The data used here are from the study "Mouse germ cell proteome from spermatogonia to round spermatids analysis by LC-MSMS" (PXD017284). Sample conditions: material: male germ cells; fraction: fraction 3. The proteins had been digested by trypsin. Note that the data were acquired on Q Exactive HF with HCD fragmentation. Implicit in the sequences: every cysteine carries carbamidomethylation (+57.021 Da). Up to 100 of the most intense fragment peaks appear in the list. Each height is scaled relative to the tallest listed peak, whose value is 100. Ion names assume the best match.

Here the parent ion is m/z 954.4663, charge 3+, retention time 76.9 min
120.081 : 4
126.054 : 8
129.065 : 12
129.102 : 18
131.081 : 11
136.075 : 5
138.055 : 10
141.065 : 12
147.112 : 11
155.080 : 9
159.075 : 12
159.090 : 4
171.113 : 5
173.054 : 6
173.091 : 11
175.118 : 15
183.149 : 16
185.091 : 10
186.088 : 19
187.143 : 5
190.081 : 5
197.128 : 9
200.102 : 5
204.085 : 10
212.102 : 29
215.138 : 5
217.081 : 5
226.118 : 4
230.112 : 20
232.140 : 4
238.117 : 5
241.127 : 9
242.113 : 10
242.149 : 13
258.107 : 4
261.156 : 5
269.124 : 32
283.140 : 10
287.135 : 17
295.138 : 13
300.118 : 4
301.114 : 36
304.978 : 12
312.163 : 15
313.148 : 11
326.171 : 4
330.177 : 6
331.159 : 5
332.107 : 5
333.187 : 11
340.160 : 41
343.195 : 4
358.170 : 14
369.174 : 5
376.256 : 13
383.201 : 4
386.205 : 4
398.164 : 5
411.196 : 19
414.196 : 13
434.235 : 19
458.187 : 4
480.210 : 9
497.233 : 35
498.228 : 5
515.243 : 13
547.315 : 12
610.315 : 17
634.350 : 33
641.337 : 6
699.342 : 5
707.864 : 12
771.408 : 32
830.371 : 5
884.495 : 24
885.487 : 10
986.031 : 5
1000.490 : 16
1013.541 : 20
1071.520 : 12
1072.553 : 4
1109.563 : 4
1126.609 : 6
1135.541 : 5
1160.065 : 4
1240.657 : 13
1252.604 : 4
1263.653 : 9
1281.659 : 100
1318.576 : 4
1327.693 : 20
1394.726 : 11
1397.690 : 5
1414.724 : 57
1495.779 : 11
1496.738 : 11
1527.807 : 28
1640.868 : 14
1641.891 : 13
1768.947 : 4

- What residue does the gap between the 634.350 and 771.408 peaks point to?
  The gap is 137.058, which matches histidine (H), residue mass 137.059.

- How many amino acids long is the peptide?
  It contains 28 residues.

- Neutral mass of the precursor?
  With 1.00728 as the proton mass, (m/z − 1.00728) × 3 = 2860.377 Da.

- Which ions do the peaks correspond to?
  129.065 b(2)
175.118 y(1)
186.088 b(3)
212.102 int AGT-H2O
230.112 int AGT
232.140 y(2)
258.107 int AAD
269.124 b(4)-H2O
287.135 b(4)
313.148 int TTQ-H2O
330.177 a(5)
331.159 int TTQ
332.107 int DTD
333.187 y(3)
340.160 b(5)-H2O
343.195 int TQL
358.170 b(5)
386.205 y(7) 2+
411.196 b(6)-H2O
434.235 y(4)
547.315 y(5)
634.350 y(6)
699.342 y(13)-NH3 2+
707.864 y(13) 2+
771.408 y(7)
884.495 y(8)
986.031 y(18) 2+
1013.541 y(9)
1126.609 y(10)
1240.657 y(11)
1252.604 y(23) 2+
1327.693 y(12)
1397.690 y(13)-NH3
1414.724 y(13)
1527.807 y(14)
1640.868 y(15)
1768.947 y(16)

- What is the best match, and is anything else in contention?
  GAGTAADTDMTTQLISSNLELHSLTTGR
Confidence in the match: 0.99

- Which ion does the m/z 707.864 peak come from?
  The peak at m/z 707.864 is the ion y(13) 2+, which here means the last 13 residues (SSNLELHSLTTGR), charge 2+.

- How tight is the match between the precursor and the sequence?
  theoretical_mz=954.4697; error=-3.6 ppm.

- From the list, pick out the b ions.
  b2, b3, b4 and b5.